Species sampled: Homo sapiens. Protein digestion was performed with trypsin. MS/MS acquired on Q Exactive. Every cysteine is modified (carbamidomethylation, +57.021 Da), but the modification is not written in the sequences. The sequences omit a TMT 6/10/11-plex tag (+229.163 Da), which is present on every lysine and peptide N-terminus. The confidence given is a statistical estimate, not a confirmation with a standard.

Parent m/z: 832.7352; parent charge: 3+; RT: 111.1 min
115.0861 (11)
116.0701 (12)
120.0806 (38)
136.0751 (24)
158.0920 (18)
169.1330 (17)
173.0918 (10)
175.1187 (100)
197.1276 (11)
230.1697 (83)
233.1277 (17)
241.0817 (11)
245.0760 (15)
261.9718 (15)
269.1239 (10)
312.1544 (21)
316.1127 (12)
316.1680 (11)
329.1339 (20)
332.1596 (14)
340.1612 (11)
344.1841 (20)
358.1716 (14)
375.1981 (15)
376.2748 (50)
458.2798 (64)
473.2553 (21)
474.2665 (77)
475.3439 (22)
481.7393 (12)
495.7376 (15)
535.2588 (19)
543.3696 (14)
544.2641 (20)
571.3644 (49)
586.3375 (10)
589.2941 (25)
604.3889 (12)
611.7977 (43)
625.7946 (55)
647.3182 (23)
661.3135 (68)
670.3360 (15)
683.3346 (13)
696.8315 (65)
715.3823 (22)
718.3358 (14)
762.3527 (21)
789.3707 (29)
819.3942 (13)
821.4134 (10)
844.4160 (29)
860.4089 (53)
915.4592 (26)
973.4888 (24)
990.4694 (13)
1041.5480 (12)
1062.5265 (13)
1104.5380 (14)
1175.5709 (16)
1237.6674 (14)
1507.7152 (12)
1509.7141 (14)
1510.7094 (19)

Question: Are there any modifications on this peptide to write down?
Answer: Yes, it is modified: deamidation on Q16 and deamidation on Q20.

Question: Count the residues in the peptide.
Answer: 21 residues.

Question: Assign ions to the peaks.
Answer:
| m/z | ion |
|---|---|
| 175.1187 | y1 |
| 375.1981 | y3 |
| 474.2665 | y4 |
| 589.2941 | y5 |
| 718.3358 | y6 |
| 789.3707 | y7 |
| 860.4089 | y8 |
| 973.4888 | y9 |
| 1104.5380 | y10 |
| 1175.5709 | y11 |
| 344.1841 | b4 2+ |
| 990.4694 | b7 |
| 495.7376 | b7 2+ |
| 544.2641 | b8 2+ |
| 625.7946 | b9 2+ |
| 661.3135 | b10 2+ |
| 696.8315 | b11 2+ |
| 762.3527 | b12 2+ |
| 158.0920 | y1-NH3 |
| 358.1716 | y3-NH3 |
| 670.3360 | b4-NH3 |
| 535.2588 | b8-H2O 2+ |
| 245.0760 | int(DE) |
| 316.1127 | int(AQ[Deamidated]D) |
| 316.1680 | int(AML) |
| 332.1596 | int(PYA) |
| 647.3182 | int(PYAAML) |
| 136.0751 | immonium Y |
| 230.1697 | cleaved tag |

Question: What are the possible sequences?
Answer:
#1 ADRDESSPYAAMLAAQ[Deamidated]DVAQ[Deamidated]R, near certain

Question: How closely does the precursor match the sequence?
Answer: The error is +1.5 ppm relative to the theoretical m/z of 832.7340.